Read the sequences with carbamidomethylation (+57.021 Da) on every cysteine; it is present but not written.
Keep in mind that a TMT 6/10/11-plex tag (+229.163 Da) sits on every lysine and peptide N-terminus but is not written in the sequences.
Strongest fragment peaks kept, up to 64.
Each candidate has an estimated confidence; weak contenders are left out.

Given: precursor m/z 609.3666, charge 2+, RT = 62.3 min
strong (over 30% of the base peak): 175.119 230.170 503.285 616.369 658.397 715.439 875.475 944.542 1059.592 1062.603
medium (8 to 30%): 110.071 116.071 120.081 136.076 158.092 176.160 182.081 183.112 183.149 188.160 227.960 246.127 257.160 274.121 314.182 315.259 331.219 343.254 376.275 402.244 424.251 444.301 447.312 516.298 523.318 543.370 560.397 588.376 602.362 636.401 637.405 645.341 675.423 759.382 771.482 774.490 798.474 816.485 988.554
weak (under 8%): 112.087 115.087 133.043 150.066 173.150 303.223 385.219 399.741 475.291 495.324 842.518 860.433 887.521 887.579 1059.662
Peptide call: LCIVTAGVR
Est. probability: 99%
Modified residues: only the fixed ones; Formula: C50[13C]4H97N14[15N]O14S; Intensity explained: 47%; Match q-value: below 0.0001; Residues whose order the peaks leave open: none
Peak labels: 112.087 -> immonium R-NH3, 133.043 -> immonium C(cam), 158.092 -> y1-NH3, 175.119 -> y1, 230.170 -> intact tag, 257.160 -> y2-NH3, 314.182 -> y3-NH3, 315.259 -> a1, 343.254 -> b1, 385.219 -> y4-NH3, 402.244 -> y4, 475.291 -> a2, 503.285 -> b2, 588.376 -> a3, 602.362 -> y6, 616.369 -> b3, 715.439 -> b4, 798.474 -> b5-H2O, 816.485 -> b5, 875.475 -> y8, 887.521 -> b6, 944.542 -> b7

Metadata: The sample analysed here came from Drosophila melanogaster. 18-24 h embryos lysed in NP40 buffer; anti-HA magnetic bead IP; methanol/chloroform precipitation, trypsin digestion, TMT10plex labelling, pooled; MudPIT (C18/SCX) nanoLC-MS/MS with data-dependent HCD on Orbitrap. Recorded for this sample: material: embryos; time: 18-24 h after egg laying; extract: anti-HA immunoprecipitation; mixed conditions: BRWD3-HA IP and Oregon-R control IP, 3 replicates each. The peptides result from digestion with trypsin. Setup: Orbitrap Fusion, HCD.